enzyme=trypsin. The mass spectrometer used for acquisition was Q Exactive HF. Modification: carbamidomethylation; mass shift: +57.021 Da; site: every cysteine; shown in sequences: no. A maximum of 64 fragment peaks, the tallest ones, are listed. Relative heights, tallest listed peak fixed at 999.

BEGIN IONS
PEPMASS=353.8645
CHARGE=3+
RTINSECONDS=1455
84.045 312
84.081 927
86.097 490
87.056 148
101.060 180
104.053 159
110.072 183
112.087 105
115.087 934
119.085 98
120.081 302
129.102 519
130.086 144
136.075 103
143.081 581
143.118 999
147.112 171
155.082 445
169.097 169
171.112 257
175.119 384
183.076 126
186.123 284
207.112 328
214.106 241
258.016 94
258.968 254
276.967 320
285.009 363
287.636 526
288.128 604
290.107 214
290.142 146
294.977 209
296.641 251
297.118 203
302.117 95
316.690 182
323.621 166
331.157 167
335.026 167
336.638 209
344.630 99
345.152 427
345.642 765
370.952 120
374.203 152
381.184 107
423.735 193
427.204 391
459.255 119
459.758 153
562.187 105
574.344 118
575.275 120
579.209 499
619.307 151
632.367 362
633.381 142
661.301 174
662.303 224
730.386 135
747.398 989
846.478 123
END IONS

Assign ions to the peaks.
84.045 = immonium E-18 | 84.081 = immonium K-17 | 86.097 = immonium L/I | 112.087 = immonium R-17 | 115.087 = a2 | 129.102 = y1-18 | 130.086 = y1-17 | 143.081 = b2 | 147.112 = y1 | 186.123 = a3 | 316.690 = y5^2 | 374.203 = y6^2 | 423.735 = y7^2 | 459.255 = y8^2 | 632.367 = y5 | 747.398 = y6

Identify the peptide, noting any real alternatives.
AAAVDSLREK
Confidence: near certain